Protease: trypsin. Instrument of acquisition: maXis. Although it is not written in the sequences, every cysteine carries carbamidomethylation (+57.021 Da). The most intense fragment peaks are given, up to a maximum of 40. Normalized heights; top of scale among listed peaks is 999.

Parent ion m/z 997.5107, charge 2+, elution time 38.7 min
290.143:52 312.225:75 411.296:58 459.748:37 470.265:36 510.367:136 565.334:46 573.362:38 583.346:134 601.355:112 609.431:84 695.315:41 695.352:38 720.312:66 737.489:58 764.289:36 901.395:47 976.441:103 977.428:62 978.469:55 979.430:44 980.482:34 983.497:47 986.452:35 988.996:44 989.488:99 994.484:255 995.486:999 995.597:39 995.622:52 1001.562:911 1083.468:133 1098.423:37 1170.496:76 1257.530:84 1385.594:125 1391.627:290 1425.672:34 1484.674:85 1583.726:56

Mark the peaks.
- 290.143: y2 +DR
- 720.312: y6
- 1083.468: y9 +PHE
- 1170.496: y10 +S
- 1257.530: y11 +S
- 1385.594: y12 +Q
- 1583.726: y14 +VV
- 312.225: b3 +LVV
- 411.296: b4 +V
- 510.367: b5 +V
- 609.431: b6 +V
- 737.489: b7 +Q
- 988.996: precursor-NH3++

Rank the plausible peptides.
LVVVVVQSSPHEDISDDR, 99%

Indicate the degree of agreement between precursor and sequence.
The error is -2.4 ppm relative to the theoretical m/z of 997.5131.

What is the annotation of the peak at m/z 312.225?
The peak at m/z 312.225 is b3: the first 3 residues (LVV), charge 1+.

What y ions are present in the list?
y2, y6, y9, y10, y11, y12 and y14.